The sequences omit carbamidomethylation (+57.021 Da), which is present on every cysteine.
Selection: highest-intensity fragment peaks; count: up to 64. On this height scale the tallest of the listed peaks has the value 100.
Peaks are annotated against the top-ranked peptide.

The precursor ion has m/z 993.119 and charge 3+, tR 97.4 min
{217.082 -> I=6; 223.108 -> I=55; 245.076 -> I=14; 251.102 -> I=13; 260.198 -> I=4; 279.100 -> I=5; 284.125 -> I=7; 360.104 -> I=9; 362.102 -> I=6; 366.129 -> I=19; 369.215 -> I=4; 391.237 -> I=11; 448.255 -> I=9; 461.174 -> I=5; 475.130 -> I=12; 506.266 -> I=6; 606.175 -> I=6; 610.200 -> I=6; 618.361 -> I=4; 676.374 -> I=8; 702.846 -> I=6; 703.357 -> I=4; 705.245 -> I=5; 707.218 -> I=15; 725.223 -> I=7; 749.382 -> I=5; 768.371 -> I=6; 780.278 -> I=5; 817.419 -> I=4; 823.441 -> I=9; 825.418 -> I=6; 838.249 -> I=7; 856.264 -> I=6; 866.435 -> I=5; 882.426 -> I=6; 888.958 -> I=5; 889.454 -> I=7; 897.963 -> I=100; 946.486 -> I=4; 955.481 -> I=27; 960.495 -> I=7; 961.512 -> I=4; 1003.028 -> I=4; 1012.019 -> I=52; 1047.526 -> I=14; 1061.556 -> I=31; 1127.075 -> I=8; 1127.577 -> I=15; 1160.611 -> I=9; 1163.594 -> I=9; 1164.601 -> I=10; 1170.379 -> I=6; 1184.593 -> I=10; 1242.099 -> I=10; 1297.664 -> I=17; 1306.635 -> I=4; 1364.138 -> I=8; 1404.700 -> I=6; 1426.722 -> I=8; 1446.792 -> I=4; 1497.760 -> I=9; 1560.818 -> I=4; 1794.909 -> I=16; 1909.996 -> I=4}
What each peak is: 260.198 y2 | 391.237 y3 | 506.266 y4 | 676.374 y6 | 823.441 y7 | 960.495 y8 | 1047.526 y9 | 1160.611 y10 | 1297.664 y11 | 1426.722 y12 | 1497.760 y13 | 749.382 y13++ | 1794.909 y16 | 897.963 y16++ | 955.481 y17++ | 1012.019 y18++ | 1061.556 y19++ | 1127.075 y20++ | 1184.593 y21++ | 1242.099 y22++ | 1306.635 y23++ | 1364.138 y24++ | 251.102 b2 | 366.129 b3 | 610.200 b5 | 725.223 b6 | 856.264 b7 | 888.958 y16-H2O++ | 889.454 y16-NH3++ | 946.486 y17-H2O++ | 1003.028 y18-H2O++ | 707.218 b6-H2O | 838.249 b7-H2O | 223.108 a2 | 217.082 DE-CO internal | 245.076 DE internal | 279.100 YD internal | 360.104 DED internal | 362.102 DDM internal | 369.215 PSLA internal | 475.130 DEDD internal | 1127.577 y20++ iso1
Best candidate: SYDEDDMVLDPSLAEHLSHFGIDMLK (confidence 0.99)
Chemical formula: C130H197N31O45S2
Calculated monoisotopic mass: 2976.3521 Da
Protein: Ubiquitin carboxyl-terminal hydrolase 5 (USP5, P45974)
Stretches of unproven order: S1-Y2, P11-L13, G21-I22, L25-K26

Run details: Sample: Homo sapiens. Experimental condition: material: lung tissue; clinical group: lung adenocarcinoma tumor; method: nanoLC-MS/MS, Q Exactive Plus, data-dependent, label-free. Frag. method: HCD.